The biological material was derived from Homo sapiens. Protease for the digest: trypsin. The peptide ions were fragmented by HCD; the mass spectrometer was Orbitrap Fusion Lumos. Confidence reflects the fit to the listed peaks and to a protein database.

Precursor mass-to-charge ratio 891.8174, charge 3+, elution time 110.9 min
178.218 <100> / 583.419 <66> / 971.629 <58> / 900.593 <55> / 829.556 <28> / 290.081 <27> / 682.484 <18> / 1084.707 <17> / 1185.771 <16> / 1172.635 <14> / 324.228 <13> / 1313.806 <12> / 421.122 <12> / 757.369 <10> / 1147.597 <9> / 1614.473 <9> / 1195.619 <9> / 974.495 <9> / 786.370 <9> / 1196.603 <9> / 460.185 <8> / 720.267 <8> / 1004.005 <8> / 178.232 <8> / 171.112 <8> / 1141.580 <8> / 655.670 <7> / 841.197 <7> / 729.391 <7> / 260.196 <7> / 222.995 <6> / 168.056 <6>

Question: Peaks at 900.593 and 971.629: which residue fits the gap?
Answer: Spacing 71.036 -> alanine (A), residue mass 71.037.

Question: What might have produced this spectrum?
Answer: GIC(cam)EMELLDGK(gg)QTLAAFVPLLLK (near certain, 99%)

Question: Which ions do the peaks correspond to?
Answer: 171.11 -> b2 | 260.20 -> y2 | 290.08 -> internal C(cam)E | 324.23 -> internal PLL | 421.12 -> internal C(cam)EM | 460.19 -> b4 | 583.42 -> y5 | 682.48 -> y6 | 720.27 -> b6 | 786.37 -> b13-18^2+ | 829.56 -> y7 | 900.59 -> y8 | 971.63 -> y9 | 1084.71 -> y10 | 1185.77 -> y11 | 1313.81 -> y12

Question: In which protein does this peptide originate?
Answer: Condensin complex subunit 1 (NCAPD2, Q15021), residues 998 to 1020.

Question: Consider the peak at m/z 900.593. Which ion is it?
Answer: The peak at m/z 900.593 belongs to y8, i.e. the last 8 residues (AFVPLLLK), charge 1+.